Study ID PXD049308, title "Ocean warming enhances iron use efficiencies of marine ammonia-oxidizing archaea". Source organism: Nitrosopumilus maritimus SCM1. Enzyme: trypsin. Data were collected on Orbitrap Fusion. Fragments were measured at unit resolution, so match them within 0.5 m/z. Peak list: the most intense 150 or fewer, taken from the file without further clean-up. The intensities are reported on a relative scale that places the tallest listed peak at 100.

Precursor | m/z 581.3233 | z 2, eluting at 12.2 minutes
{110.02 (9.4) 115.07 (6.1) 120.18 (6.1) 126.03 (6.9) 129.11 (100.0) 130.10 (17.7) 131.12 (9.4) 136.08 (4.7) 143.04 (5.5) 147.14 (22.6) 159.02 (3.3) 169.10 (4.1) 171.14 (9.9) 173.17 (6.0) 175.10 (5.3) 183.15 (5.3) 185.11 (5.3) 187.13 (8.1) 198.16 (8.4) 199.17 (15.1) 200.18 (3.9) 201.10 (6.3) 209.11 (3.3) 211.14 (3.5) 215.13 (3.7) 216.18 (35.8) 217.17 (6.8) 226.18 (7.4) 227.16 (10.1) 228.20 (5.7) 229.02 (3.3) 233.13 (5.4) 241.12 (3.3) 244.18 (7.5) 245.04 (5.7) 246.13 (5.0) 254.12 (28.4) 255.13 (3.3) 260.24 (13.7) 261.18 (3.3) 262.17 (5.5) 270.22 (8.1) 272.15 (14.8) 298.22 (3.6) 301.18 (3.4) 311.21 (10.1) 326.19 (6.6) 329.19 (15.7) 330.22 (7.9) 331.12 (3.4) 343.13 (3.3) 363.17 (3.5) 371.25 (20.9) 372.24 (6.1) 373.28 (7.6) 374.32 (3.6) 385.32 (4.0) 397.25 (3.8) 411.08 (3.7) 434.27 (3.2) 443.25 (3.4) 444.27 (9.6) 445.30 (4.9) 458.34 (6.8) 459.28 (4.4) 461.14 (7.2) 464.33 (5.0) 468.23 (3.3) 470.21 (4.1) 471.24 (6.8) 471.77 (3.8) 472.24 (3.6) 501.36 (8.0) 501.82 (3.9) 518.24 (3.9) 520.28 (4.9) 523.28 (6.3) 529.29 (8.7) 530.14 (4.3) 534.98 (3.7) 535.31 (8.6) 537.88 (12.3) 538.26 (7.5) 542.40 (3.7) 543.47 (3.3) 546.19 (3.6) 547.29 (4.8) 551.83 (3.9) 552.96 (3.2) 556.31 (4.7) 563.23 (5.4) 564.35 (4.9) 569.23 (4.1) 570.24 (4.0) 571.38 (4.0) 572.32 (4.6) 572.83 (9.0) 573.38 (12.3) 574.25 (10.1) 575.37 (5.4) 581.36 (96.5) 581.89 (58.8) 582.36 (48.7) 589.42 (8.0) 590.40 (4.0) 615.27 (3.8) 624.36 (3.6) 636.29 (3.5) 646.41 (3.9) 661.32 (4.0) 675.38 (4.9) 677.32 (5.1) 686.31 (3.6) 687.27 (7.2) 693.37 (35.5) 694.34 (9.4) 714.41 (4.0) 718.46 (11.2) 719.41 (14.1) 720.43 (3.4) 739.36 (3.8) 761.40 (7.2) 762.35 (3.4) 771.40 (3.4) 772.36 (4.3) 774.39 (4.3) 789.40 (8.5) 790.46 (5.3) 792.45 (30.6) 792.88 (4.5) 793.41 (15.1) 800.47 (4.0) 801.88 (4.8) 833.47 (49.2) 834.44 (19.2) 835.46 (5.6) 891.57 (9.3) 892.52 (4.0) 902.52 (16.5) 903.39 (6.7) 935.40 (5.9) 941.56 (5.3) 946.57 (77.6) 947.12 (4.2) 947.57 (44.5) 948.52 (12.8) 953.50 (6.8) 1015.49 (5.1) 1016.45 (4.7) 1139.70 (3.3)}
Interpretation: SKLDESEIIK
Assignment confidence: 0.99
Mods: none; Share of listed intensity explained: 33%; Cleavages seen: 8 of 9; From protein: Thiamine-monophosphate kinase (thiL, A9A3T2); Protein's organism: Nitrosopumilus maritimus; Measured neutral mass: 1160.632 Da; Order not shown by the fragments: S6-E7
Annotation: 129.11 is y1-H2O | 946.57 is y8 | 833.47 is y7 | 216.18 is b2 | 147.14 is y1 | 834.44 is y7 13C | 902.52 is b8 | 329.19 is b3 | 199.17 is b2-NH3 | 260.24 is y2 | 573.38 is b5 | 537.88 is y9++ | 718.46 is y6 | 311.21 is b3-H2O | 444.27 is b4 | 789.40 is b7 | 198.16 is b2-H2O | 589.42 is y5 | 373.28 is y3 | 903.39 is b8 13C | 790.46 is b7 13C | 1015.49 is b9 | 556.31 is b5-NH3 | 772.36 is b7-NH3 | 590.40 is y5 13C | 571.38 is y5-H2O | 771.40 is b7-H2O